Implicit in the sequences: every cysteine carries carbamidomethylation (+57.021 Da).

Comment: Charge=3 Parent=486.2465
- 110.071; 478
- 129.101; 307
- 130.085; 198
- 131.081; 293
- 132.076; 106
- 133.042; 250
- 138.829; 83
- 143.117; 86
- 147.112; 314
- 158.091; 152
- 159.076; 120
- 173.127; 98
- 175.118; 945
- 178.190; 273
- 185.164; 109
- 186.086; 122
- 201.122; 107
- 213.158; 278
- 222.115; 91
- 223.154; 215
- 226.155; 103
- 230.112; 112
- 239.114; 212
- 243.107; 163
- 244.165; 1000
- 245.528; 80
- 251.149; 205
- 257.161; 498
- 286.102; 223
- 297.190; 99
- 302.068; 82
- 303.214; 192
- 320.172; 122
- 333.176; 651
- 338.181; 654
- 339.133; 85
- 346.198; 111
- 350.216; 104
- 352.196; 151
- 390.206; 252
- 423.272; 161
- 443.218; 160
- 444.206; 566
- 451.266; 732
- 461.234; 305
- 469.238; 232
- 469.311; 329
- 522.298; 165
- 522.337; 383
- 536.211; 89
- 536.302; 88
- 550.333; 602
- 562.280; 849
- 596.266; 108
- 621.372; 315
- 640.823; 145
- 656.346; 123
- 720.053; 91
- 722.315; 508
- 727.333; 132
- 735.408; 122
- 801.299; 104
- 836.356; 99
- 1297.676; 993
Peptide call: VTHLVANCTQGEK (very strong, 99%)
Modified residues: only the fixed ones | Molecular formula: C60H101N19O21S | Monoisotopic mass: 1455.7140 Da | Bonds covered: 10 of 12 | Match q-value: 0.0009 | Neutral mass: 1455.718 Da | Residues whose order the peaks leave open: V1-T2, G11-E12
Ions assigned:
110.071 → Imm-H
129.101 → y1-H2O
130.085 → y1-NH3
133.042 → Imm-C(cam)
147.112 → y1
158.091 → internal AN-CO
173.127 → a2
185.164 → internal LV-CO
186.086 → internal AN
201.122 → b2
213.158 → internal LV
222.115 → y4-H2O^2+
223.154 → internal HL-CO
230.112 → internal TQ
239.114 → internal TH
251.149 → internal HL
320.172 → b3-H2O
333.176 → y3
338.181 → b3
350.216 → internal HLV
352.196 → internal THL
423.272 → a4
443.218 → y4-H2O
444.206 → y4-NH3
451.266 → b4
461.234 → y4
522.337 → a5
550.333 → b5
562.280 → y5
621.372 → b6
722.315 → y6
735.408 → b7
836.356 → y7

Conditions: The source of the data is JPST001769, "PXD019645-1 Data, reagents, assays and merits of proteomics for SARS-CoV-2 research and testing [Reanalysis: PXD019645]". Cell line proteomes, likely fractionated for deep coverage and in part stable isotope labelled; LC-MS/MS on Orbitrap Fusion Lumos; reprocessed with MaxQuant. The proteins had been digested by trypsin. The peptides were measured on Orbitrap Fusion Lumos.